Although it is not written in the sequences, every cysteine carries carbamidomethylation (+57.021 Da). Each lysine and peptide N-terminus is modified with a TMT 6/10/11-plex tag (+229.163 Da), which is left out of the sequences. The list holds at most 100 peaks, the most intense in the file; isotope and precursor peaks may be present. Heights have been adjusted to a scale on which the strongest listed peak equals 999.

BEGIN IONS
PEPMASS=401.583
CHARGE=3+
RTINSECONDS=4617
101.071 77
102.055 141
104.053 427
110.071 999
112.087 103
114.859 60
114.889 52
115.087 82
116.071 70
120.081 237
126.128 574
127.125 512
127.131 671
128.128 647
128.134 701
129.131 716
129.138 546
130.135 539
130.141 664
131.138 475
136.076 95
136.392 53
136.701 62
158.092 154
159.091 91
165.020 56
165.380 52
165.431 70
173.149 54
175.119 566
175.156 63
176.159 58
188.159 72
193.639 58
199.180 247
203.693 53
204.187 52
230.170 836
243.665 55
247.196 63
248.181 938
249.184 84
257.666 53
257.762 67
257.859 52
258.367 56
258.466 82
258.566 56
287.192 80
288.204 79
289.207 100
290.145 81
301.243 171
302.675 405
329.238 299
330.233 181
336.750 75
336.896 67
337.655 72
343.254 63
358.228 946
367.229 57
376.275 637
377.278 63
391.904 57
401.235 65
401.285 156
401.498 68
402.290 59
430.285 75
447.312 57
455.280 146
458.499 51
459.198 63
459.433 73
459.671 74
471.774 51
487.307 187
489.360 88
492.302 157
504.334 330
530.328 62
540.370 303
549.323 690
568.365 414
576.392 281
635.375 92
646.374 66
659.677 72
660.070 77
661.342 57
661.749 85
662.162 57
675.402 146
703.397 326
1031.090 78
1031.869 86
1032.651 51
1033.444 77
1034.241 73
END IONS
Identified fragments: 376.275 = y1+, 504.334 = y2+, 635.375 = y3+, 287.192 = b1+, 358.228 = b2+, 455.280 = b3+, 568.365 = b4+, 487.307 = y2-NH3+, 330.233 = a2+, 540.370 = a4+, 101.071 = imm Q, 104.053 = imm M, 230.170 = whole tag, 126.128 = tag reporter, 127.125 = tag reporter, 127.131 = tag reporter, 128.128 = tag reporter, 128.134 = tag reporter, 129.131 = tag reporter, 129.138 = tag reporter, 130.135 = tag reporter, 130.141 = tag reporter, 131.138 = tag reporter, 377.278 = y1+ isotope
ID: GAPLMQK
Est. probability: 0.98
Elemental formula: C48[13C]8H97N11[15N]2O13S
Monoisotopic mass: 1201.7259 Da
Intensity explained: 52%
Bond coverage: 6 of 6
Measured neutral mass: 1201.727 Da
Order taken from the database: none

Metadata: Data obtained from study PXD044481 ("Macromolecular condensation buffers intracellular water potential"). The sample was taken from Mus musculus. Experimental condition: material: primary lung fibroblasts; tmt channels: control, hypoosmotic, hyperosmotic, low temperature, high temperature (duplicates) mixed in one run. The proteins had been digested by trypsin. The fragmentation method was HCD, and the measurements were made on Q Exactive.